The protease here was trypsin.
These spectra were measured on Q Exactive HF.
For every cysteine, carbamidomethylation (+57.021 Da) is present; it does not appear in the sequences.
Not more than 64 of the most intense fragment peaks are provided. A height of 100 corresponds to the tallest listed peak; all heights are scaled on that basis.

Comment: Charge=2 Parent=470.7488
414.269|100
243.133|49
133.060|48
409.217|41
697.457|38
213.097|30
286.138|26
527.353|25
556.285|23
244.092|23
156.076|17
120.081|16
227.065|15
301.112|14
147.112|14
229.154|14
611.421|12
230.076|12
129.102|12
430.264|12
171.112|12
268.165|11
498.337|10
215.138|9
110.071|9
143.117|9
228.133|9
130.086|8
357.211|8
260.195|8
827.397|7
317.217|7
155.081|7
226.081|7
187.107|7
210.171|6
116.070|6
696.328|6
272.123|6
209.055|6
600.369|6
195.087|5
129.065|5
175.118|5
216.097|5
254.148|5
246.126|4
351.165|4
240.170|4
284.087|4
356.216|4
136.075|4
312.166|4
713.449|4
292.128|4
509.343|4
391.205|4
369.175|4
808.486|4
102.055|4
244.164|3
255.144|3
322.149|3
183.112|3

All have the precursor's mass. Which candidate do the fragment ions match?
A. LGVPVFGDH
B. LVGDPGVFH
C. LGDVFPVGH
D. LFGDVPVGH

It's C: LGDVFPVGH. Matched b and y ions by option: 3 for A, 3 for B, 8 for C and 5 for D.

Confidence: very high
Matched peaks:
  409.217 y4
  213.097 y2
  286.138 b3
  556.285 y5
  156.076 y1
  120.081 immonium F
  171.112 b2
  110.071 immonium H
  143.117 a2
  827.397 y8
  272.123 GDV internal
  195.087 y2-H2O
  254.148 PVG internal
  312.166 y3
  391.205 y4-H2O